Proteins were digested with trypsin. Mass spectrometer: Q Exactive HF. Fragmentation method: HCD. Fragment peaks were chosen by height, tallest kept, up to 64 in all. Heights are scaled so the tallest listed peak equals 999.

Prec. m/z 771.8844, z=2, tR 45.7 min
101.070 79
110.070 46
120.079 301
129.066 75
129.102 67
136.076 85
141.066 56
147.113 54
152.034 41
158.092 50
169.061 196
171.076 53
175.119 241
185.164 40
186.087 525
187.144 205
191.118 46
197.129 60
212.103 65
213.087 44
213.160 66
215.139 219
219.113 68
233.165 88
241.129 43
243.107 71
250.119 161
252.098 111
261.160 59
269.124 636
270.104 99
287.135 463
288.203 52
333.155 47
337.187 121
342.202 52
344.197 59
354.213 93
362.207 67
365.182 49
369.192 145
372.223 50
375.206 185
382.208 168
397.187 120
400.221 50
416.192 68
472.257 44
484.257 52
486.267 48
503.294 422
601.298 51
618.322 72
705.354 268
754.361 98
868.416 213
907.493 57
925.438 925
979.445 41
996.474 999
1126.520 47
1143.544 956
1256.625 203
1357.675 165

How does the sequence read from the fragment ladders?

The precursor appears at m/z 771.8844 with charge 2+; its neutral mass is 1541.754 Da.

y ladder (C-terminus first), start = water + proton (19.018):
y1 175.119: +156.101 = R
y2 288.203: +113.084 = L/I
y4 503.294: +215.091 = possibly N + T, or Q + S (order not shown)
y6 705.354: +202.060 = possibly A + M, or C + V, or D + S (order not shown)
y7 868.416: +163.062 = Y
y 996.474: +128.058 = possibly Q, or A + G (order not shown)
y 1143.544: +147.070 = F
y 1256.625: +113.081 = L/I
y 1357.675: +101.050 = T
What is left from the last y ion to MH+: 185.09 = possibly A + N, or G + Q (order not shown)

b ladder from the N-terminus, baseline proton = 1.007:
b2 186.087: +185.080 = possibly A + N, or G + Q (order not shown)
b3 287.135: +101.048 = T
b4 400.221: +113.086 = L/I
b6 618.322: +218.101 = possibly A + F (order not shown)
b 925.438: +307.116 = a gap (residues unknown)

From b 618.322, y 996.474 and the neutral mass: 71.03 = A
From b 618.322, y 868.416 and the neutral mass: 57.03 = G
From b 925.438, y 705.354 and the neutral mass: 87.02 = S
From b 925.438, y 503.294 and the neutral mass: 115.04 = D

Combined: (185.080 Da)TLFAGYSD(215.091 Da)LR. These steps give only the mass of each gap. L = Leu or Ile.

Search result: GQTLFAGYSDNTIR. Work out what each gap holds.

GQ accounts for the 185.080 gap (calc. 185.080).
NT accounts for the 215.091 gap (calc. 215.091).
Calculated mass 1541.747 Da; observed 1541.754 Da.

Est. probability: 0.99
Fragment annotation:
Q immonium 101.07
F immonium 120.08
int AG 129.07
Y immonium 136.08
a2 158.09
b2-NH3 169.06
y1 175.12
b2 186.09
int TL-CO 187.14
int FA-CO 191.12
int TL-H2O 197.13
int TL 215.14
int FA 219.11
int LF-CO 233.17
int LF 261.16
b3-H2O 269.12
b3 287.14
y2 288.20
int TLF-H2O 344.20
int TLF 362.21
y3-NH3 372.22
b4-H2O 382.21
b4 400.22
y4-NH3 486.27
y4 503.29
b6-NH3 601.30
b6 618.32
y6 705.35
y7 868.42
b9 925.44
y9-NH3 979.45
y9 996.47
y10-NH3 1126.52
y10 1143.54
y11 1256.63
y12 1357.68